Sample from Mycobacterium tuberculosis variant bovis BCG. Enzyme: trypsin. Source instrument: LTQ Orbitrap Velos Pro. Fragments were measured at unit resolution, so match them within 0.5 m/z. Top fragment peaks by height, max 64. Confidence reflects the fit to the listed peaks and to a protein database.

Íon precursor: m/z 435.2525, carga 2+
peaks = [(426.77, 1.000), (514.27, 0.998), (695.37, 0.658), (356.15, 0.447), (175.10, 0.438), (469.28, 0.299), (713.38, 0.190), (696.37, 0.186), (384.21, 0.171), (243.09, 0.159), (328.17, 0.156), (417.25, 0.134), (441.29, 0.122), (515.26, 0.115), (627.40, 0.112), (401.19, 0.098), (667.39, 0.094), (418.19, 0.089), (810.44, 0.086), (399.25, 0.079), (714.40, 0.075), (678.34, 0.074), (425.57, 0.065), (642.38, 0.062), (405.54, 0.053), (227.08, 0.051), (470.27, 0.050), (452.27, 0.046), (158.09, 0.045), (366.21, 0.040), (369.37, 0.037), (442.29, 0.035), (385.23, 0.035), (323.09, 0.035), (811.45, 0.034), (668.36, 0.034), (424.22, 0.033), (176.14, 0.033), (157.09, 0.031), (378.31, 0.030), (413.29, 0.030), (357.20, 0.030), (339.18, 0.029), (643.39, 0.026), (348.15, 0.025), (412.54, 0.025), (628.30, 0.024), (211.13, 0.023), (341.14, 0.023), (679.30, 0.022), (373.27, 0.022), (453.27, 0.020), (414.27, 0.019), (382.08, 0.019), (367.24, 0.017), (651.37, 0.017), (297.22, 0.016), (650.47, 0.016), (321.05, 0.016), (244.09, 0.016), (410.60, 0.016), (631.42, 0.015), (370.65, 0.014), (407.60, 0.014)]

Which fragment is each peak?
y1: 175.10
y3: 401.19
y4: 514.27
y5: 642.38
y6: 713.38
b3: 356.15
b4: 469.28
b6: 695.37
y1-H2O: 157.09
y1-NH3: 158.09
y3-NH3: 384.21
b2-NH3: 211.13
b3-NH3: 339.18
b4-NH3: 452.27
b6-NH3: 678.34
a3: 328.17
a4: 441.29
a6: 667.39
y3-NH3 13C: 385.23
b4 13C: 470.27
y4 13C: 515.26
y5 13C: 643.39
b6-NH3 13C: 679.30
y6 13C: 714.40

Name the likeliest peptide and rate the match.
  RAQIPER, 0.99

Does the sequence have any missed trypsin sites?
1 left uncut: after R1.